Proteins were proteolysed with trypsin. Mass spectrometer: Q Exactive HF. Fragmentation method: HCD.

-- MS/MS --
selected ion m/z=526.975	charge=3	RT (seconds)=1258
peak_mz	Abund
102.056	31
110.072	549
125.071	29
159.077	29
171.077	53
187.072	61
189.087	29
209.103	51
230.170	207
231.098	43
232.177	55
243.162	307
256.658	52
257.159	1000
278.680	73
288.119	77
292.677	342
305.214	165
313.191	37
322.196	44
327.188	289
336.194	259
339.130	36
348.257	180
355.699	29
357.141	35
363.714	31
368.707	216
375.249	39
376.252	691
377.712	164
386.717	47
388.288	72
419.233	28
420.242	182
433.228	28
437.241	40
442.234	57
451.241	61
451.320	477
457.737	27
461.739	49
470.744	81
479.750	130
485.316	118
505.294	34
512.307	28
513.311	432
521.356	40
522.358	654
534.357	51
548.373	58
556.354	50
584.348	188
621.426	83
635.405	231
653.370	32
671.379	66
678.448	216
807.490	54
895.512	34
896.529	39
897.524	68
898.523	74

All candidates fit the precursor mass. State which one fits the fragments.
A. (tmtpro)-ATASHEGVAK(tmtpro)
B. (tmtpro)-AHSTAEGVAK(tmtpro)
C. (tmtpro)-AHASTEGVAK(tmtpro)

It is C, (tmtpro)-AHASTEGVAK(tmtpro).

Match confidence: 99%
Peaks accounted for: y1 +K(tmtpro) at 451.320 | y2 +A at 522.358 | y3 +V at 621.426 | y4 +G at 678.448 | y5 +E at 807.490 | b1 +(tmtpro)-A at 376.252 | b2 +H at 513.311 | b2++ at 257.159 | b3 +A at 584.348 | b3++ at 292.677 | b4 +S at 671.379 | b4++ at 336.194 | b5++ +T at 386.717 | b6++ +E at 451.241 | b7++ +G at 479.750 | b4-H2O at 653.370 | b4-H2O++ at 327.188 | b5-H2O++ at 377.712 | b6-H2O++ at 442.234 | b7-H2O++ at 470.744 | a1 at 348.257 | a2 at 485.316 | a3 at 556.354 | int AS at 159.077 | int ST-H2O at 171.077 | int EG at 187.072 | int ST at 189.087 | int HA at 209.103 | int TE at 231.098 | int TEG at 288.119 | Imm-E at 102.056 | Imm-H at 110.072 | intact tag at 305.214